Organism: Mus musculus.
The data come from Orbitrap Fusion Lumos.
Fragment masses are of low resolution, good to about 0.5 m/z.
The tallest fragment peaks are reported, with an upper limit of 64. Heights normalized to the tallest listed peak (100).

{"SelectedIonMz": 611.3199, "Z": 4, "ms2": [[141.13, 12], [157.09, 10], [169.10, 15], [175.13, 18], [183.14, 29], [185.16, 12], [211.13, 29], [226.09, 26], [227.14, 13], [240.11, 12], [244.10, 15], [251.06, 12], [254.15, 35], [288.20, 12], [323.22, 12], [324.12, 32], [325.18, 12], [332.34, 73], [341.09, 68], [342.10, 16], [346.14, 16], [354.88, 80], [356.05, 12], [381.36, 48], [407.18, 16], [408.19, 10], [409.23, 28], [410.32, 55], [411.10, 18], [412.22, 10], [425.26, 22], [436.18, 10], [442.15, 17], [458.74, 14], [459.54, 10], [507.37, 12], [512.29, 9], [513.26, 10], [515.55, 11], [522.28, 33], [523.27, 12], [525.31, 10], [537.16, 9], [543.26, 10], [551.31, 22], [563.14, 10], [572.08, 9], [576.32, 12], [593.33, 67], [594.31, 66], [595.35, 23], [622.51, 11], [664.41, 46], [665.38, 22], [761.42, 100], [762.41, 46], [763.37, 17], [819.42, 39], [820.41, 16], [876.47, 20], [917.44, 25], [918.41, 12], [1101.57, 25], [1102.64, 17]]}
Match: RPGTLS(+79.97)PQPLLTPQDPAALSFR, firm
Modifications: phosphorylation on S6
Chemical formula: C106H173N30O34P
Theoretical neutral mass: 2441.2468 Da
Mass error: +1.5 ppm
Share of listed intensity explained: 51%
Bond coverage: 11 of 21
From protein: Purkinje cell protein 2 (Pcp2, P12660)
Location: 87-108
Organism: Mus musculus
Precursor neutral mass: 2441.250 Da
Annotation: {"y1": 175.13, "y3": 409.23, "y4": 522.28, "y5": 593.33, "y6": 664.41, "y7": 761.42, "y7 2+": 381.36, "y8": 876.47, "y10": 1101.57, "y10 2+": 551.31, "b2": 254.15, "b5": 525.31, "b8": 917.44, "y1-H2O": 157.09, "y5-NH3": 576.32, "b8-H3PO4": 819.42, "b8-H3PO4 2+": 410.32, "b9-H3PO4 2+": 458.74, "b10-H3PO4 2+": 515.55, "b11-H3PO4 2+": 572.08, "b12-H3PO4 2+": 622.51, "a2": 226.09, "y4 isotope": 523.27, "y6 isotope": 665.38, "y7 isotope": 762.41, "b8-H3PO4 isotope": 820.41, "b8 isotope": 918.41, "y10 isotope": 1102.64}